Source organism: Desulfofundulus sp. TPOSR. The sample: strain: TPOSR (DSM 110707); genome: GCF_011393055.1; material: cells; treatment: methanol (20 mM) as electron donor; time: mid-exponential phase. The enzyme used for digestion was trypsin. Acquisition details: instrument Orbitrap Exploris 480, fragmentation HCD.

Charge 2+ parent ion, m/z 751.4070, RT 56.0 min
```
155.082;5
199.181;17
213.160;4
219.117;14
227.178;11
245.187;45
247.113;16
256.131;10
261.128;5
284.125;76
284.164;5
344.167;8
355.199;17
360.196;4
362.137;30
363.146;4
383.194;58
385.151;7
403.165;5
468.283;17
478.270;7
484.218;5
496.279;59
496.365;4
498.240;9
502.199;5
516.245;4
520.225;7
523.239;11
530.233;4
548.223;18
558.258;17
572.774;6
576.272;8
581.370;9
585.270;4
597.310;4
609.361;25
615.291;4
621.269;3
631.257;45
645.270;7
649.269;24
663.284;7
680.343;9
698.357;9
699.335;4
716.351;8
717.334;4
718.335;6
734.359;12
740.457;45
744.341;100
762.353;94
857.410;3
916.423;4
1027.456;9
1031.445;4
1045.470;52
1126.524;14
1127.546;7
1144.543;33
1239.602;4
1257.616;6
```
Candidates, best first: {"M(+15.99)VDWTIPGEVLIL": "almost certain"}
Modifications: oxidation on M1 | Backbone bonds with an ion: 9 of 12 | Neutral mass: 1500.799 Da | Residues whose order the peaks leave open: M1-V2, P7-G8
Assignments: 155.082 PG internal, 213.160 VL internal, 219.117 a2, 227.178 y2-H2O, 245.187 y2, 247.113 b2, 284.125 PGE internal, 362.137 b3, 383.194 PGEV internal, 385.151 DWT-H2O internal, 403.165 DWT internal, 484.218 b4-CH4SO, 496.279 PGEVL internal, 516.245 DWTI internal, 520.225 a4, 548.223 b4, 585.270 b5-CH4SO, 609.361 PGEVLI internal, 621.269 a5, 631.257 b5-H2O, 649.269 b5, 698.357 b6-CH4SO, 734.359 a6, 740.457 y7, 744.341 b6-H2O, 762.353 b6, 916.423 b8, 1027.456 b9-H2O, 1045.470 b9, 1126.524 b10-H2O, 1144.543 b10, 1239.602 b11-H2O, 1257.616 b11